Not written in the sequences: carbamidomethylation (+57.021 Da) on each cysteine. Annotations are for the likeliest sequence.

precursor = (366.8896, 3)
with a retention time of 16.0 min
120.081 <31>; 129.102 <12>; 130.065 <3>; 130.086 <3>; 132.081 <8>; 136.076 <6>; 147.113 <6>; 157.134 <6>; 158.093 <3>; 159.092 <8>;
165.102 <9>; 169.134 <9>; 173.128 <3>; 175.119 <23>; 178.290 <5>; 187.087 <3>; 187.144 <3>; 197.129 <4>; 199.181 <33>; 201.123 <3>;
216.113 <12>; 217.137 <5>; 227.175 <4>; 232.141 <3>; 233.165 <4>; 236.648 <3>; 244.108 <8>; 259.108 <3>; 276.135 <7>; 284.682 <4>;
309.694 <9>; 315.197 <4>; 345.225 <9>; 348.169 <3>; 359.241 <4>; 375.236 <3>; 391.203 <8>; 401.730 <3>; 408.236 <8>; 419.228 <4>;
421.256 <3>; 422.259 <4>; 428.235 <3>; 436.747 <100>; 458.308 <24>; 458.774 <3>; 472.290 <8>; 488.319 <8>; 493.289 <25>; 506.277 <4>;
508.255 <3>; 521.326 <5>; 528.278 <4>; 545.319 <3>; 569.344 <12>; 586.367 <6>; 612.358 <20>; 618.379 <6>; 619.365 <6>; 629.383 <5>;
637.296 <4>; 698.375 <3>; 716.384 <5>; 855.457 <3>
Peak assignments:
* 158.093 = y_1-NH3
* 159.092 = W immonium
* 175.119 = y_1
* 199.181 = a_2
* 216.113 = int(GW-CO)
* 227.175 = b_2
* 244.108 = int(GW)
* 315.197 = y_5++
* 408.236 = y_6++
* 428.235 = y_7-NH3++
* 436.747 = y_7++
* 493.289 = y_8++
* 612.358 = y_5-NH3
* 629.383 = y_5
* 855.457 = y_7-NH3
Best match: LIGWGQIRR
Estimated confidence: firm
Mods: none
Molecular formula: C50H83N17O11
Theoretical neutral mass: 1097.6458 Da
Intensity explained: 47%
Bond coverage: 5 of 8
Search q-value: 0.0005
Neutral mass: 1097.647 Da

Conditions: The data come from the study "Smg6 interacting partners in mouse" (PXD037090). Sample species: Mus musculus. Experimental condition: material: chromatoid body from testis; genotype: Smg6 germ-cell conditional knockout (Ngn3-Cre); extract: DDX4 immunoprecipitation (chromatoid body isolation). Protein cleavage by trypsin. Acquired on LTQ Orbitrap Elite with HCD.